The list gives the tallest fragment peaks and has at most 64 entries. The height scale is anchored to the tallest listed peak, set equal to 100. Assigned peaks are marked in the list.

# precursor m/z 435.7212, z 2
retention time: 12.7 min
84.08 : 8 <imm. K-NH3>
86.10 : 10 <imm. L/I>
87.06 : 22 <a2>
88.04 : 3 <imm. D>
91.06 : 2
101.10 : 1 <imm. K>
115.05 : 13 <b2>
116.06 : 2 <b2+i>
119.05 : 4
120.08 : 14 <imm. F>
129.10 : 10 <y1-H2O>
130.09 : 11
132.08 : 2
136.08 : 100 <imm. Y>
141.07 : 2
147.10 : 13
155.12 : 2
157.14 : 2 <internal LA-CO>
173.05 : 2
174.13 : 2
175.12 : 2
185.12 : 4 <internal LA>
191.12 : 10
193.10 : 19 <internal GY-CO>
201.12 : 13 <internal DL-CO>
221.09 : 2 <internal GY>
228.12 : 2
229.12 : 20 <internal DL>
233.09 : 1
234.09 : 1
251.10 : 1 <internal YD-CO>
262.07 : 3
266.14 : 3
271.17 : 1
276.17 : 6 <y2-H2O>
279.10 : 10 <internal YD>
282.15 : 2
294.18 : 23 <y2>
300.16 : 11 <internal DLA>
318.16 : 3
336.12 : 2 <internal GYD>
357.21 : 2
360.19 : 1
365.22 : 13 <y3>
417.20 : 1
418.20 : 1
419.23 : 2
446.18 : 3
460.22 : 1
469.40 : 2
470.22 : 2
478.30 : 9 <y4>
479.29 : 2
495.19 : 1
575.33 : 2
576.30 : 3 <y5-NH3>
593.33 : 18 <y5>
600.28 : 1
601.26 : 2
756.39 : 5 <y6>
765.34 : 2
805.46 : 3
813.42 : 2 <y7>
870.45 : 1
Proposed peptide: GGYDLAFK [firm]
Theoretical neutral mass: 869.4283 Da
Error: -0.5 ppm
Explained intensity: 77%
Bonds covered: 6 of 7
Protein match: Enolase (102655754, A0A7M7LR35)
Protein positions: 257-264
Organism: Apis mellifera
Cleavage: one end was not made by the enzyme
Order not shown by the fragments: F7-K8

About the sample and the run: Sample from Apis mellifera. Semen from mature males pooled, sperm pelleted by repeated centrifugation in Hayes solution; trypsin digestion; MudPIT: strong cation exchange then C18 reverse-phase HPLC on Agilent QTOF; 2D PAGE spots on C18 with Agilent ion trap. Sample conditions: material: sperm; time: adult male, 2-3 weeks after emergence; method: MudPIT, strong cation exchange then C18, Agilent QTOF. The protein sample was treated with trypsin for digestion.